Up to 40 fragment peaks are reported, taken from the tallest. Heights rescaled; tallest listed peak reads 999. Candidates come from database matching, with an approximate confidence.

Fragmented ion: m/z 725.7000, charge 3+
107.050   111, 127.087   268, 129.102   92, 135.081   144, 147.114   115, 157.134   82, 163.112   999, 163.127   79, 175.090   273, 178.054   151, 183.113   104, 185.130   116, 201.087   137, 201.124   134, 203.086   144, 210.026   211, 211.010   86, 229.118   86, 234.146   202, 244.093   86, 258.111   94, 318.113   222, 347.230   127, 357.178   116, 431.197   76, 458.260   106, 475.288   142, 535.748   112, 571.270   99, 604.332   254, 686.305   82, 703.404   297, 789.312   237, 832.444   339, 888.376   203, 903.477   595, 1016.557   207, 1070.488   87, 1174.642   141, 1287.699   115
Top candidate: AMDLDQDVLSALAEVEQLSK (confident, 99%)
PTMs: none | Chemical formula: C92H155N23O35S | Backbone bonds with an ion: 15 of 19 | Taxon: Homo sapiens | Measured neutral mass: 2174.078 Da | Residues the ladder does not order: A1-M2, D5-D7, S10-A11
Fragment annotation:
107.050   111 ?, 127.087   268 ?, 129.102   92 y1-H2O, 135.081   144 ?, 147.114   115 y1, 157.134   82 int. AL-CO, 163.112   999 ?, 163.127   79 ?, 175.090   273 a2, 178.054   151 ?, 183.113   104 int. LS-H2O, 185.130   116 int. AL, 201.087   137 int. AE, 201.124   134 int. LS, 203.086   144 b2, 210.026   211 ?, 211.010   86 ?, 229.118   86 int. DL, 234.146   202 y2, 244.093   86 int. DQ, 258.111   94 int. EQ, 318.113   222 b3, 347.230   127 y3, 357.178   116 int. LDQ, 431.197   76 b4, 458.260   106 y4-NH3, 475.288   142 y4, 535.748   112 ?, 571.270   99 ?, 604.332   254 y5, 686.305   82 ?, 703.404   297 y6, 789.312   237 b7, 832.444   339 y7, 888.376   203 b8, 903.477   595 y8, 1016.557   207 y9, 1070.488   87 b10-H2O, 1174.642   141 y11, 1287.699   115 ?

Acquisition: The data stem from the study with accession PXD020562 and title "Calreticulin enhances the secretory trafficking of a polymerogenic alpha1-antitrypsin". Derived from Homo sapiens. The sample: strain: Huh7.5; material: hepatoma cells; treatment: transfected with eYFP-ATZ; extract: GFP-Trap pull-down of eYFP-ATZ. The proteins underwent trypsin digestion. The peptide ions were fragmented by HCD.